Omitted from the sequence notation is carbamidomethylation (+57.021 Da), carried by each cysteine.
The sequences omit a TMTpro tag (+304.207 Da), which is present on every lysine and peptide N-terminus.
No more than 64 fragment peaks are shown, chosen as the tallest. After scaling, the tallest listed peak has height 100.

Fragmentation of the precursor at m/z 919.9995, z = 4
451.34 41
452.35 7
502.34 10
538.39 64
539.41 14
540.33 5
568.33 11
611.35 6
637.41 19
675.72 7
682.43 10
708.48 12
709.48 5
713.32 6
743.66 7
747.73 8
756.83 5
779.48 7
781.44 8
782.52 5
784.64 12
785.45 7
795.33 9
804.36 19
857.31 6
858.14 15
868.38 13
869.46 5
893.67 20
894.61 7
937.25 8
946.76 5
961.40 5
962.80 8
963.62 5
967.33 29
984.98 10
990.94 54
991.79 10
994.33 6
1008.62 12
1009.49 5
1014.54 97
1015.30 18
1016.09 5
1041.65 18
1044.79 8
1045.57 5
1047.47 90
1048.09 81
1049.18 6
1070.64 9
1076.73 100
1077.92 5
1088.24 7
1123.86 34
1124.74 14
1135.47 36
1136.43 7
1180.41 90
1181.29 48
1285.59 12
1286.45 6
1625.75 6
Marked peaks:
- 451.34: y1 +K
- 538.39: y2 +S
- 637.41: y3 +V
- 708.48: y4 +A
- 779.48: y5 +A
- 611.35: y9 2+
- 946.76: y16 2+
- 784.64: b11 2+
- 858.14: b12 2+ +F
- 893.67: b13 2+ +A
- 937.25: b14 2+ +S
- 994.33: b15 2+ +N
- 1044.79: b16 2+ +T
- 1088.24: b17 2+ +S
- 1123.86: b18 2+ +A
- 1180.41: b19 2+ +L
- 1285.59: b21 2+ +PI
- 984.98: b15-H2O 2+
- 452.35: y1 iso1
- 539.41: y2 iso1
- 709.48: y4 iso1
Best hit: EVEAVIPDHCIFASNTSALPISEIAAVSK
How sure: near certain, 99%
Chemical formula: C151[13C]14H268N36[15N]4O51S
Bonds covered: 16 of 28
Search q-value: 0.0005
Species: Homo sapiens

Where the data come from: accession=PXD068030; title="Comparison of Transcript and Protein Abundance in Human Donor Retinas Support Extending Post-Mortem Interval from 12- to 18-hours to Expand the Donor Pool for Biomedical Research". Sample origin: Homo sapiens. Proteolysis: trypsin. Acquired on Orbitrap Eclipse with CID. Fragments were measured at unit resolution, so match them within 0.5 m/z.